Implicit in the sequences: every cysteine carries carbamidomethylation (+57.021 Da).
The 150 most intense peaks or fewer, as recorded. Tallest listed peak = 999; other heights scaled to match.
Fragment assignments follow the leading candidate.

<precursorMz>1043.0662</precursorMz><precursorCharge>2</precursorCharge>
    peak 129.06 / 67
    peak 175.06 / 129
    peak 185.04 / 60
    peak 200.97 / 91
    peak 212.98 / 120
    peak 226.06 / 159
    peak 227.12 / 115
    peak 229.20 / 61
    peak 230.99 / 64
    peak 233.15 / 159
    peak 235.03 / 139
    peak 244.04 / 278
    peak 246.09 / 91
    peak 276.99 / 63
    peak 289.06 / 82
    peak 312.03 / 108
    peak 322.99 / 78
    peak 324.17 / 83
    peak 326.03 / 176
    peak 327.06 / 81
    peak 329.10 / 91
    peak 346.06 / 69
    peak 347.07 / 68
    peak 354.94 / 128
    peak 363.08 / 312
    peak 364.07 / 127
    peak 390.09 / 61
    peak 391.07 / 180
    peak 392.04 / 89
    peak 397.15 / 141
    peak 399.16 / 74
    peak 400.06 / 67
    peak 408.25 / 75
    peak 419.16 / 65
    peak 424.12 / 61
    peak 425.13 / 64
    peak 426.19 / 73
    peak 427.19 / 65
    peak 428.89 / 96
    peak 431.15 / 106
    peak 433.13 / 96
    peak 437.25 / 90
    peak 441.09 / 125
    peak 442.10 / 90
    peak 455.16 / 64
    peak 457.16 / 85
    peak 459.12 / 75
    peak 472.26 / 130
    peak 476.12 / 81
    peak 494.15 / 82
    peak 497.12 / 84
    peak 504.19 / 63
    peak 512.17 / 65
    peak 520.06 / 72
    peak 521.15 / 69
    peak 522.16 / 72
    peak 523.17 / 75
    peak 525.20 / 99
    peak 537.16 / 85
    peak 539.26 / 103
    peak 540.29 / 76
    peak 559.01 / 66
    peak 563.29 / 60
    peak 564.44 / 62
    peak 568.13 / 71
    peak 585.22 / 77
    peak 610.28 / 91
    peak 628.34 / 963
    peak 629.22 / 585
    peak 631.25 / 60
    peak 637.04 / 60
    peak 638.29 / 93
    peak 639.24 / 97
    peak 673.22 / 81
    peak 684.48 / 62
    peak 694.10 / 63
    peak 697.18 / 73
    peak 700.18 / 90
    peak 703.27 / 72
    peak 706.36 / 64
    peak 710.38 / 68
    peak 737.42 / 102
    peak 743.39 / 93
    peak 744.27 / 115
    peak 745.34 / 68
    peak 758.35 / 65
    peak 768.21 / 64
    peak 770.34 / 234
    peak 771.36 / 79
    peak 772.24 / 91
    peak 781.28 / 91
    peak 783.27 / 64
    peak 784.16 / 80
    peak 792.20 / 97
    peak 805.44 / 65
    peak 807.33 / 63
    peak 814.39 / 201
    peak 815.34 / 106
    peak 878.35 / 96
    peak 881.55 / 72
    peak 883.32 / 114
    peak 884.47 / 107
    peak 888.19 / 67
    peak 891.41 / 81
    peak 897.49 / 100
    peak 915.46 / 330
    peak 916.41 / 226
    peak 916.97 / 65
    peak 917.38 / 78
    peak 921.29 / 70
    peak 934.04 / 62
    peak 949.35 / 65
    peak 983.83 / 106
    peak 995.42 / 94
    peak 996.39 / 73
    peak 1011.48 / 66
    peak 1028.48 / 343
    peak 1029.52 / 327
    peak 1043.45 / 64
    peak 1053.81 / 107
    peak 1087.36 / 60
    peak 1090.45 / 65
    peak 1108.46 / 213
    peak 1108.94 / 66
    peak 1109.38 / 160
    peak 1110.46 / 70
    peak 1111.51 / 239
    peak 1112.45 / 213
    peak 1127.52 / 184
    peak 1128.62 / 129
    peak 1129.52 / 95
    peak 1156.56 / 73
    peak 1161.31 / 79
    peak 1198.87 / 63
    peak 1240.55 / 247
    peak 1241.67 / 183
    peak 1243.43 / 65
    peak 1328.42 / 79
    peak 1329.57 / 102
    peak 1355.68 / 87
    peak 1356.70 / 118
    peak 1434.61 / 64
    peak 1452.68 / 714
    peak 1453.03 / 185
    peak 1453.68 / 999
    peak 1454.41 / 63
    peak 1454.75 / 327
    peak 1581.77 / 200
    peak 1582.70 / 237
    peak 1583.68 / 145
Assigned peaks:
mz,ion
175.06,y1
246.09,y2
472.26,y4
628.34,y6
743.39,y7
814.39,y8
915.46,y9
1028.48,y10
1127.52,y11
564.44,y11²⁺
1240.55,y12
1355.68,y13
1452.68,y14
1581.77,y15
129.06,b2
244.04,b3
391.07,b4
504.19,b5
455.16,y4-NH3
610.28,y6-H2O
1011.48,y10-NH3
226.06,b3-H2O
363.08,a4
476.12,a5
815.34,y8 13C
916.41,y9 13C
1128.62,y11 13C
1241.67,y12 13C
1582.70,y15 13C
Sequences that fit:
#1 GADFIEPDLVITADGVLIAR (confident, 99%)
Calculated mass: 2084.1154 Da
Mass error: +1.2 ppm
Bond coverage: 16 of 19
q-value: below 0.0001
Organism: Trichodesmium erythraeum
Measured neutral mass: 2084.118 Da

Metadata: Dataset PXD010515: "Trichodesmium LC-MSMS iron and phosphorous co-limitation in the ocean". The sample was prepared from Trichodesmium erythraeum IMS101. Conditions of this sample: strain: IMS101. The peptides result from digestion with trypsin. Instrument = Orbitrap Fusion. Fragments were measured at unit resolution, so match them within 0.5 m/z.